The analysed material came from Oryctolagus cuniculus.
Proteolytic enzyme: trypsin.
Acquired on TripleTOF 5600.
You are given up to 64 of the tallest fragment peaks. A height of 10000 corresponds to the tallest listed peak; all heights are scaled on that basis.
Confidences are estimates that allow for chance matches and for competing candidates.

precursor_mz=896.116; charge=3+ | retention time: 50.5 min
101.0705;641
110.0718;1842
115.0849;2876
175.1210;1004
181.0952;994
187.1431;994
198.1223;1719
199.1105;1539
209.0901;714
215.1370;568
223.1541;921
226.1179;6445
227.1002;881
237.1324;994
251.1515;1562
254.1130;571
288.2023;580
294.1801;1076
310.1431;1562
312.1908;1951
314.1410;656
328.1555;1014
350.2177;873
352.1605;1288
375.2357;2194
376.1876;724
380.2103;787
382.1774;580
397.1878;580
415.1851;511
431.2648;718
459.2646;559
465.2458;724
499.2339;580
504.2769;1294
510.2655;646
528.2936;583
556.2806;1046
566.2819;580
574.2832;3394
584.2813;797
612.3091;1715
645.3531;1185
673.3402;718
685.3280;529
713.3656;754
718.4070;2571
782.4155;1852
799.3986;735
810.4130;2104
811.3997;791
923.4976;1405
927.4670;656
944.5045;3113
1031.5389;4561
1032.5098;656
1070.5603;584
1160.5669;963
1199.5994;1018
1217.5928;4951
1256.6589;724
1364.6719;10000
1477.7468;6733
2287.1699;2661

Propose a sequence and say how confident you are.
SSPQPTLFDVHLFGESPETIESIR, near certain

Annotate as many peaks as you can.
y12 (1364.6719) | y13 (1477.7468) | int(PQ) (226.1179) | y11 (1217.5928) | y9 (1031.5389) | int(PTLFD) (574.2832) | y8 (944.5045) | y20 (2287.1699) | y6 (718.4070) | y3 (375.2357) | int(PTL) (312.1908) | imm(H) (110.0718) | int(PQ-28) (198.1223) | int(HL) (251.1515) | y4 (504.2769) | int(DVH) (352.1605) | int(PTL-18) (294.1801) | y11-18 (1199.5994) | y1 (175.1210) | int(TL-28) (187.1431) | int(VH) (237.1324) | y10 (1160.5669) | int(HL-28) (223.1541) | int(VHL) (350.2177) | y14-17^2+ (799.3986) | int(LFD) (376.1876) | int(DVHL) (465.2458) | y22^2+ (1256.6589) | y8-17 (927.4670) | imm(Q) (101.0705) | y2 (288.2023) | b4-18 (382.1774) | b3-18 (254.1130) | int(TL) (215.1370) | int(SPET) (415.1851)

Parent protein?
CUB domain-containing protein (LOC103351441, A0A5F9C668), residues 401 to 424.

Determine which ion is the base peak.
Assignment for m/z 1364.6719: y12, i.e. the last 12 residues (FGESPETIESIR), charge 1+.

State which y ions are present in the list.
y1, y2, y3, y4, y6, y8, y9, y10, y11, y12, y13, y20 and y22.

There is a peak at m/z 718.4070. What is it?
What appears at m/z 718.4070 is y6, namely the last 6 residues (TIESIR), charge 1+.